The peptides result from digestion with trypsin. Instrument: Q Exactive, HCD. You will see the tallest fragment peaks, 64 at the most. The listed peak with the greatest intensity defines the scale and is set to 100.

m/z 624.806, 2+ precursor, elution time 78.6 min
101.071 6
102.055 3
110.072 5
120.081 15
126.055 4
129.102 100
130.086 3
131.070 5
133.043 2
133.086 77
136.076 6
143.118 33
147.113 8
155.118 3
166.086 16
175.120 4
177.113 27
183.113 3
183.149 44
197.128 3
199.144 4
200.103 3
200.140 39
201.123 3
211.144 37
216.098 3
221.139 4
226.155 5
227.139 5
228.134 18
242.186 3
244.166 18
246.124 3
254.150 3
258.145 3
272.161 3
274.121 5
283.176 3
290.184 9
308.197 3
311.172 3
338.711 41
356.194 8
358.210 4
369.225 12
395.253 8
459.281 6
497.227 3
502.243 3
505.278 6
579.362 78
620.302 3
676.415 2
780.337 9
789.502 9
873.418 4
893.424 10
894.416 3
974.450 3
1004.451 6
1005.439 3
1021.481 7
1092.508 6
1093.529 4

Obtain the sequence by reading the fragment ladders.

The precursor has m/z 624.806 and charge 2+, which gives a neutral mass of 1247.597 Da.

y series, C-terminal end first, starting from the mass of water plus a proton (19.018):
y1 147.113: +128.095 = K
y2 244.166: +97.053 = P
y3 358.210: +114.044 = N
y4 505.278: +147.068 = F
y5 620.302: +115.024 = D
y6 780.337: +160.035 = C(+57.02)
y7 893.424: +113.087 = L/I
y8 1021.481: +128.057 = Q
y9 1092.508: +71.027 = A
Remaining mass between the last y ion and MH+: 156.10 = V with the terminal +57.02

Start at 1.007 (a proton) and follow the b series from the N-terminus:
b2 228.134: +227.127 = a gap (could be A + R, or L/I + N, or Q + V, in either order)
b3 356.194: +128.060 = Q
b? 1005.439: +649.245 = residues not identified by this step
(MH+ - H2O) less the final b ion: 225.16 = a gap (could be K + P, in either order)

The sequence assigned to this spectrum is (cam)-VAQLC(cam)DFNPK, and its computed mass is 1247.597 Da. Telling L from I takes more than these masses.

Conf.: 90%
Annotated peaks: 101.07 is Q immonium, 120.08 is F immonium, 129.10 is a(1), 130.09 is y(1)-NH3, 133.04 is C(cam) immonium, 147.11 is y(1), 200.14 is a(2), 226.16 is y(2)-H2O, 227.14 is y(2)-NH3, 228.13 is b(2), 244.17 is y(2), 356.19 is b(3), 358.21 is y(3), 502.24 is y(8)-H2O(2+), 505.28 is y(4), 620.30 is y(5), 780.34 is y(6), 893.42 is y(7), 1004.45 is y(8)-NH3, 1005.44 is b(8), 1021.48 is y(8), 1092.51 is y(9)